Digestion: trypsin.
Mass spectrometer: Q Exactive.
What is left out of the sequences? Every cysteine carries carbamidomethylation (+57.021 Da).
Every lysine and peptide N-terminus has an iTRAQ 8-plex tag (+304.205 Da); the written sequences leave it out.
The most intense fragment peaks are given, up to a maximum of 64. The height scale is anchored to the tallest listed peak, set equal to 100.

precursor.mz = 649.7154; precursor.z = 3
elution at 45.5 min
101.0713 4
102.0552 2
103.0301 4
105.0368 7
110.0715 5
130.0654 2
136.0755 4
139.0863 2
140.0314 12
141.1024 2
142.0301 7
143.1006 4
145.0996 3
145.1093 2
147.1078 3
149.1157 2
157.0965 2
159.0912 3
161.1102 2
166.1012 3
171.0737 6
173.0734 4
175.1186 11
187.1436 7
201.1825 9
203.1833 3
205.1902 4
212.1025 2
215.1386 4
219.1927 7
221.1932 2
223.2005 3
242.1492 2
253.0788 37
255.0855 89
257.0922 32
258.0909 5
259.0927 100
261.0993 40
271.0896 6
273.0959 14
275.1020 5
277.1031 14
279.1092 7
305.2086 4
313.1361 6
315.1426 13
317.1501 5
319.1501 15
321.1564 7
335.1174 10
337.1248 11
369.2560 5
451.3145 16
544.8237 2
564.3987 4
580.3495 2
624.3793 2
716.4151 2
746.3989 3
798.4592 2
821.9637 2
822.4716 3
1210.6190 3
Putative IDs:
  KTSYLTELIDR | probable, 90%
Cleavages seen: 5 of 10
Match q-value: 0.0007
Fragment ions: 175.1186: y1; 746.3989: y6; 1210.6190: y10; 369.2560: b1 2+; 544.8237: b4 2+; 716.4151: b7 2+; 102.0552: E immonium; 136.0755: Y immonium; 305.2086: intact tag